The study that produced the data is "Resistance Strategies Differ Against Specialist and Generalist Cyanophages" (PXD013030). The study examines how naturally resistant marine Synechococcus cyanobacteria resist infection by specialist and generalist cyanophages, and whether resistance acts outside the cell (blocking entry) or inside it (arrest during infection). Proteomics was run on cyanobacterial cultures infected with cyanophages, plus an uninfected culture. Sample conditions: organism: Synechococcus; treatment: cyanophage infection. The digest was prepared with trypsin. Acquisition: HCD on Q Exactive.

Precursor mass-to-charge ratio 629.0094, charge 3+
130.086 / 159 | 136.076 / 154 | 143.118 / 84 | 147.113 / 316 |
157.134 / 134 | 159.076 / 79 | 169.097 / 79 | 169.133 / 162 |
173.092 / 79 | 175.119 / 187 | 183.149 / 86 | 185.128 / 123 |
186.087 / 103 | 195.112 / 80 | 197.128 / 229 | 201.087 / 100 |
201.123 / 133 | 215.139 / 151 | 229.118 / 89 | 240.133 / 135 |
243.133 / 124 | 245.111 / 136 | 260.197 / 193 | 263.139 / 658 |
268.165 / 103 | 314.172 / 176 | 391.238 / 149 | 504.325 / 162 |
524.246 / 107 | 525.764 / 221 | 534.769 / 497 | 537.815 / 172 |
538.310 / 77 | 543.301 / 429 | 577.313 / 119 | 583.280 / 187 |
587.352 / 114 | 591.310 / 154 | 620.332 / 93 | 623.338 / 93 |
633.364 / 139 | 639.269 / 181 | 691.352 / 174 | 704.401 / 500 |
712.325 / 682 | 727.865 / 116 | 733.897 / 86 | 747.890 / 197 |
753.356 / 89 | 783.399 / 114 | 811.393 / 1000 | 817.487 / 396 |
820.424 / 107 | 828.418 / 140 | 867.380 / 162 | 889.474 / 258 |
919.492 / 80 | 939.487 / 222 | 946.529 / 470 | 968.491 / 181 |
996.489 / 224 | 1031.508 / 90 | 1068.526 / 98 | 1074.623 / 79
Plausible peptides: {"[-17.0265]-QLSRDEVKEIAEIMLK": "99%"}
PTMs: cyclisation to pyroglutamate on the N-terminus | Molecular formula: C82H141N21O27S | Calculated mass: 1884.0026 Da | Mass error: +2.0 ppm | Intensity explained: 63% | Bonds covered: 11 of 15 | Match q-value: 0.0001 | Precursor neutral mass: 1884.006 Da
Assigned peaks: y1+ 147.11, y2+ 260.20, y3+ 391.24, y4+ 504.33, y5+ 633.36, y6+ 704.40, y7+ 817.49, y8+ 946.53, y9+ 1074.62, y9++ 537.82, y10++ 587.35, b5+ 583.28, b6+ 712.33, b7+ 811.39, b8+ 939.49, b9+ 1068.53, b9++ 534.77, b10++ 591.31, b12++ 691.35, b13++ 747.89, y1-NH3+ 130.09, b9-H2O++ 525.76, a2+ 197.13, a7+ 783.40, precursor-NH3+++ 623.34, IA-CO internal 157.13, AE-CO internal 173.09, IA internal 185.13, AE internal 201.09, LS internal 201.12, EI-CO internal 215.14, EV internal 229.12, EI internal 243.13, EIA internal 314.17